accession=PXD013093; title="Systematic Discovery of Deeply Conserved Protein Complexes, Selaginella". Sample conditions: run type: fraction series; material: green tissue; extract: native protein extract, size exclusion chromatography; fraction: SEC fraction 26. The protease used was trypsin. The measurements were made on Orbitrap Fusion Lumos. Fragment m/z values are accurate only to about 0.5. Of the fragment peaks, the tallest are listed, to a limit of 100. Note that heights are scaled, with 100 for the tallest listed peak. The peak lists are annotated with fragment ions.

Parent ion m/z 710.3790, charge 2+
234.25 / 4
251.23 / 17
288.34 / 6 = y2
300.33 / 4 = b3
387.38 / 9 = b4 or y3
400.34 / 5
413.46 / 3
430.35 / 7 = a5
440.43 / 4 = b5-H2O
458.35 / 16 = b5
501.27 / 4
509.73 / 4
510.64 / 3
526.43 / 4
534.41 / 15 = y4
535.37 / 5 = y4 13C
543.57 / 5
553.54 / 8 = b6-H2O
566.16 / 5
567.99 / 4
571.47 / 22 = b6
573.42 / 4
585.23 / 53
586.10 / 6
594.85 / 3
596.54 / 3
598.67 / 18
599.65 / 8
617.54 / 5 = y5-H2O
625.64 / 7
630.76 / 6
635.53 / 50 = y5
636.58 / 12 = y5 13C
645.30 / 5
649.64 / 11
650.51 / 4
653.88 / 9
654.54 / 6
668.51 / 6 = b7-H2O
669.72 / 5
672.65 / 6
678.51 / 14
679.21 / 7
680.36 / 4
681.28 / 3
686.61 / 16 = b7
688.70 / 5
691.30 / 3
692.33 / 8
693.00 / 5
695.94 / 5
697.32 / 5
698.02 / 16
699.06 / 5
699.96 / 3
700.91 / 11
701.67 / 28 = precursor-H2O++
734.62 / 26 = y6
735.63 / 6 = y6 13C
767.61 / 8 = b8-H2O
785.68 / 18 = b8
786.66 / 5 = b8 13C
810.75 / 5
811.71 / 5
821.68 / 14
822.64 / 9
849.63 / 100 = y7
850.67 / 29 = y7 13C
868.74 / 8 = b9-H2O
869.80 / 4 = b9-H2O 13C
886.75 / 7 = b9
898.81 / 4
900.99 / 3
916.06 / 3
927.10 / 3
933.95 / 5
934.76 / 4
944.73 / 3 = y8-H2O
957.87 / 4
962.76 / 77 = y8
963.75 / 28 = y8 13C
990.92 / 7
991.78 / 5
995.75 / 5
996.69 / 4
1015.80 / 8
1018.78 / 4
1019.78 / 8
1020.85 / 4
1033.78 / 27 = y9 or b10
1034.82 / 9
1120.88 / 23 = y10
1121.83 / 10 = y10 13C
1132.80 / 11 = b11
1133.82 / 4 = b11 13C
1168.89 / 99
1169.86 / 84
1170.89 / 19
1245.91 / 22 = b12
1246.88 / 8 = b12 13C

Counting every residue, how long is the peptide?
Length: 13 residues.

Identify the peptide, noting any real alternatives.
IGESALDVTM(ox)VIR
Probability: 0.99

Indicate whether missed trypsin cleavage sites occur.
No site was missed.